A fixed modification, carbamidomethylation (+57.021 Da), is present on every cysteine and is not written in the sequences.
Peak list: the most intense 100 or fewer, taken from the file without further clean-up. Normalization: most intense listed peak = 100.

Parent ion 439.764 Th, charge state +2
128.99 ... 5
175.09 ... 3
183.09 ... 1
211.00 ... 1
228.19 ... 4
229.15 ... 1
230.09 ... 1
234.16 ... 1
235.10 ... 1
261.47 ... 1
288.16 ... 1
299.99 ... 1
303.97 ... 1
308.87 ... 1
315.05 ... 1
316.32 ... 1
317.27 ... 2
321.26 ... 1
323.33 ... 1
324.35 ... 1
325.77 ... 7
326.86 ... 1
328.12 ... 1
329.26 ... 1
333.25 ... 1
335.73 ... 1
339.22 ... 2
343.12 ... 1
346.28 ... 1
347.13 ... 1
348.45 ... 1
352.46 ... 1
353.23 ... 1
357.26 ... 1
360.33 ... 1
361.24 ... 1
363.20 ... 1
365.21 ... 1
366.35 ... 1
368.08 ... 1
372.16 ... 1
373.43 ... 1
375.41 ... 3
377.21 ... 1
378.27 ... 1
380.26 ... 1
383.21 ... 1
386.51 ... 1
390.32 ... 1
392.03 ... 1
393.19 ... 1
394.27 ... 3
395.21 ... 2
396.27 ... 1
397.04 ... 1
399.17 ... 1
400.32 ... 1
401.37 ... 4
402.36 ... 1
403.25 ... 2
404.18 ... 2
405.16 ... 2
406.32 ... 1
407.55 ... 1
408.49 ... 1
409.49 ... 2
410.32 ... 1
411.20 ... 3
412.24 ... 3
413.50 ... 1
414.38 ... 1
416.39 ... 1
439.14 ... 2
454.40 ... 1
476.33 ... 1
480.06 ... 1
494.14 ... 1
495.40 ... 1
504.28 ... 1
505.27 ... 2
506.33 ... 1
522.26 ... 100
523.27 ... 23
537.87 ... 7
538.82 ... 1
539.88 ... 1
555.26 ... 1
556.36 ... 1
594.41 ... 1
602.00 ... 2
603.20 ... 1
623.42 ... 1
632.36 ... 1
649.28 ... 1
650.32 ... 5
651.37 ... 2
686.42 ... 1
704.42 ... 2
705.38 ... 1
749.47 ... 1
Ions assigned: y1 +R = 175.09, y4 +PHL = 522.26, y5 +K = 650.32, y5++ = 325.77, y6++ +V = 375.41, y4 isotope = 523.27, y5 isotope = 651.37
Proposed peptide: (+42.01)-SVKPHLR [near certain]
Modified residues: acetylation on the N-terminus
Molecular formula: C39H67N13O10
Share of listed intensity explained: 54%
Bond coverage: 4 of 6
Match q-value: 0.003
Measured neutral mass: 877.513 Da

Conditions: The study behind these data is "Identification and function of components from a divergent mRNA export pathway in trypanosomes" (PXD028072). Sample source (organism): Trypanosoma cruzi Dm28c. The protein sample was treated with trypsin for digestion. Instrument of acquisition: LTQ Orbitrap XL ETD. Expect fragment mass errors of up to 0.5 m/z.